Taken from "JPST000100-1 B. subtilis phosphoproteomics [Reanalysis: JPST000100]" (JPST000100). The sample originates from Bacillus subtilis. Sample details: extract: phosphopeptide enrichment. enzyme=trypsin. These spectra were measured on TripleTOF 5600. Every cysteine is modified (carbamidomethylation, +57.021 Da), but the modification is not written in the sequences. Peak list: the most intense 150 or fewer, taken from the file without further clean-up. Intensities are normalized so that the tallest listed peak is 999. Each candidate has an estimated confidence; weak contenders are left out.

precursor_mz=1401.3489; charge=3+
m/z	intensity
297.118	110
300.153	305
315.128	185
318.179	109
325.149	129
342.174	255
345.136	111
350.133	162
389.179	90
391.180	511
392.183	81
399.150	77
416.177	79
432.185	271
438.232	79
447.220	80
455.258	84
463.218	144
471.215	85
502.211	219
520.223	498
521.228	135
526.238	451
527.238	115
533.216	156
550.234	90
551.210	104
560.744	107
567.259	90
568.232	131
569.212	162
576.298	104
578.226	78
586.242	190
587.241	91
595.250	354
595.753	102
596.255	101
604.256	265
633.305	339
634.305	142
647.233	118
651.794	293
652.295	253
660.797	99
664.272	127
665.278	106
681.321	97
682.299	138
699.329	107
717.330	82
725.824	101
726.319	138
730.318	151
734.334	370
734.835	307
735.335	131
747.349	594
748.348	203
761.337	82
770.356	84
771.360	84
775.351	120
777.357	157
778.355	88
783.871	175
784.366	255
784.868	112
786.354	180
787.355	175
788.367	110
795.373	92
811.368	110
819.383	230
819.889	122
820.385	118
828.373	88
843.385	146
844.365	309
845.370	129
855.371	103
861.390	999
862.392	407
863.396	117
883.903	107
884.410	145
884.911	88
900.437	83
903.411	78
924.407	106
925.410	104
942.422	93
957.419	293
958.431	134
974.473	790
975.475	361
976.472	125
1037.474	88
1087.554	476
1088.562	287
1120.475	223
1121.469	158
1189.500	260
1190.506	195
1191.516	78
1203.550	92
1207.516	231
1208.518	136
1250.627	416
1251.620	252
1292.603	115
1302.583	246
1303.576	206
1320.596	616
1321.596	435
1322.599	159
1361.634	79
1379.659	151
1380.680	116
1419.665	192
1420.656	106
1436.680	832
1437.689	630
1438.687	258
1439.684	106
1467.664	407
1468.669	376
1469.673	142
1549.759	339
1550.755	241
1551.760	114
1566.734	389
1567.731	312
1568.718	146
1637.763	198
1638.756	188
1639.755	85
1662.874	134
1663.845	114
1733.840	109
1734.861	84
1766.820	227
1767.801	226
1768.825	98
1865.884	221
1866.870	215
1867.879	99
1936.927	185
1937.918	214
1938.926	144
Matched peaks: 391.180 -> y3+ +DEK, 520.223 -> y4+ +E, 633.305 -> y5+ +L, 747.349 -> y6+ +N, 861.390 -> y7+ +N, 974.473 -> y8+ +L, 1087.554 -> y9+ +L, 1250.627 -> y10+ +Y, 1379.659 -> y11+ +E, 1436.680 -> y12+ +G, 1549.759 -> y13+ +L, 1662.874 -> y14+ +L, 526.238 -> b4+, 786.354 -> b6+ +PY, 843.385 -> b7+ +G, 957.419 -> b8+ +N, 1120.475 -> b9+ +Y, 560.744 -> b9++, 1207.516 -> b10+ +S, 604.256 -> b10++, 1320.596 -> b11+ +I, 660.797 -> b11++, 1467.664 -> b12+ +F, 734.334 -> b12++, 1566.734 -> b13+ +V, 783.871 -> b13++, 1637.763 -> b14+ +A, 819.383 -> b14++, 1766.820 -> b15+ +E, 883.903 -> b15++, 1865.884 -> b16+ +V, 1936.927 -> b17+ +A, 502.211 -> y4-H2O+, 730.318 -> y6-NH3+, 844.365 -> y7-NH3+, 1361.634 -> y11-H2O+, 681.321 -> y11-H2O++, 1419.665 -> y12-NH3+, 1189.500 -> b10-H2O+, 595.250 -> b10-H2O++, 1302.583 -> b11-H2O+, 651.794 -> b11-H2O++, 725.824 -> b12-NH3++, 775.351 -> b13-NH3++, 1292.603 -> a11+, 297.118 -> int NEA-H2O, 300.153 -> int VAE, 315.128 -> int NEA, 318.179 -> int FVA, 342.174 -> int LNN, 345.136 -> int TNE, 350.133 -> int GEY, 389.179 -> int QPY, 416.177 -> int TNEA, 432.185 -> int PYGN, 447.220 -> int FVAE, 455.258 -> int LLNN, 463.218 -> int LGEY, 471.215 -> int NNLE, 392.183 -> y3+ isotope, 521.228 -> y4+ isotope, 527.238 -> b4+ isotope, 595.753 -> b10-H2O++ isotope, 596.255 -> b10-H2O++ 2nd isotope, 634.305 -> y5+ isotope, 652.295 -> b11-H2O++ isotope, 726.319 -> b12-NH3++ isotope, 734.835 -> b12++ isotope, 735.335 -> b12++ 2nd isotope, 748.348 -> y6+ isotope, 787.355 -> b6+ isotope, 819.889 -> b14++ isotope, 820.385 -> b14++ 2nd isotope, 845.370 -> y7-NH3+ isotope, 862.392 -> y7+ isotope, 863.396 -> y7+ 2nd isotope, 884.410 -> b15++ isotope, 884.911 -> b15++ 2nd isotope, 975.475 -> y8+ isotope, 976.472 -> y8+ 2nd isotope, 1088.562 -> y9+ isotope, 1121.469 -> b9+ isotope, 1190.506 -> b10-H2O+ isotope, 1191.516 -> b10-H2O+ 2nd isotope, 1208.518 -> b10+ isotope, 1251.620 -> y10+ isotope, 1303.576 -> b11-H2O+ isotope, 1321.596 -> b11+ isotope, 1322.599 -> b11+ 2nd isotope, 1437.689 -> y12+ isotope, 1438.687 -> y12+ 2nd isotope, 1439.684 -> y12+ 3rd isotope, 1468.669 -> b12+ isotope, 1469.673 -> b12+ 2nd isotope, 1550.755 -> y13+ isotope, 1551.760 -> y13+ 2nd isotope, 1567.731 -> b13+ isotope, 1638.756 -> b14+ isotope, 1639.755 -> b14+ 2nd isotope, 1937.918 -> b17+ isotope, 1938.926 -> b17+ 2nd isotope
Match: HQPYPYGNYSIFVAEVASTTNEALLGEYLLNNLEDEK
Reliability: very high
Next best: none
Elemental formula: C190H281N45O63 | Theoretical neutral mass: 4201.0168 Da | Precursor mass error: +1.9 ppm | Share of listed intensity explained: 81% | Cleavages seen: 25 of 36 | Precursor neutral mass: 4201.025 Da | Residues whose order the peaks leave open: H1-Y4, P5-Y6, S18-A23, D35-K37